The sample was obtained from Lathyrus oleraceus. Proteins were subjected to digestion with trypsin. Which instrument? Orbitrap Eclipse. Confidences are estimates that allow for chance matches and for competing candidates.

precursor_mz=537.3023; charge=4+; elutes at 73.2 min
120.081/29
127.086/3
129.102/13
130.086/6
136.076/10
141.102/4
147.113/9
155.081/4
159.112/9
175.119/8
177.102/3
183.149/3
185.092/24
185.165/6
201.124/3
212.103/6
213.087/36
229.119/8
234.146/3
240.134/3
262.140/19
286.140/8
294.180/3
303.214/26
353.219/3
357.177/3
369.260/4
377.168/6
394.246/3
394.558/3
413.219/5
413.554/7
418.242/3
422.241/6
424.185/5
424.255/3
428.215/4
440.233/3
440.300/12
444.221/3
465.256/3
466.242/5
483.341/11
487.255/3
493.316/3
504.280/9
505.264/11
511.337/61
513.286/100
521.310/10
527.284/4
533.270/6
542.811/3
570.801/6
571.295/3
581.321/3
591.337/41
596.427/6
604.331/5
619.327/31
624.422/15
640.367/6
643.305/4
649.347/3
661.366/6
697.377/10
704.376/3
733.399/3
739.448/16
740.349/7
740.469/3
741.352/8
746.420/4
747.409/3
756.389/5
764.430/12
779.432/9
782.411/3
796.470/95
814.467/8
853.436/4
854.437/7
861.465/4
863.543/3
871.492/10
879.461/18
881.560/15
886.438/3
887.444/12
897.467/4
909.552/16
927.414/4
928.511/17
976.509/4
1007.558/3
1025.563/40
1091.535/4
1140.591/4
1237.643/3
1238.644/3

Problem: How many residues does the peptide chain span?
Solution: Number of residues: 21.

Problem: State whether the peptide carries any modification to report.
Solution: None.

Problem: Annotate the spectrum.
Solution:
147.113,y(1)
262.140,y(2)
377.168,y(3)
505.264,y(4)
604.331,y(5)
814.467,y(7)
871.492,y(8)
928.511,y(9)
1025.563,y(10)
513.286,y(10)^2
1140.591,y(11)
570.801,y(11)^2
1237.643,y(12)
619.327,y(12)^2
413.219,y(12)^3
704.376,y(14)^2
369.260,b(3)
440.300,b(4)
511.337,b(5)
624.422,b(6)
739.448,b(7)
796.470,b(8)
909.552,b(9)
129.102,y(1)-H2O
130.086,y(1)-NH3
487.255,y(4)-H2O
1007.558,y(10)-H2O
504.280,y(10)-H2O^2
127.086,b(2)-NH3^2
483.341,a(5)
596.427,a(6)
881.560,a(9)
155.081,internal PG
185.092,internal PD-CO
201.124,internal ID-CO
212.103,internal PGG
213.087,internal PD
229.119,internal ID
286.140,internal IDG
357.177,internal AIDG
422.241,internal PGGPL
424.185,internal PDPGG
521.310,internal PGGPLV
413.554,y(12)^3 isotope
1238.644,y(12) isotope

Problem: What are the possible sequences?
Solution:
  RLVAAIDGLPDPGGPLVKDDK: 0.99

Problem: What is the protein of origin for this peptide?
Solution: TPM domain-containing protein (KIW84_064017, A0A9D4WBK9, Pisum sativum), residues 225 to 245.

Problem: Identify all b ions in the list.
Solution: b3, b4, b5, b6, b7, b8 and b9.

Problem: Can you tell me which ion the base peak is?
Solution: That's y(10)^2 at m/z 513.286, in other words the last 10 residues (PGGPLVKDDK), charge 2+.

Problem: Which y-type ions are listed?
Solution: y1, y2, y3, y4, y5, y7, y8, y9, y10, y11, y12 and y14.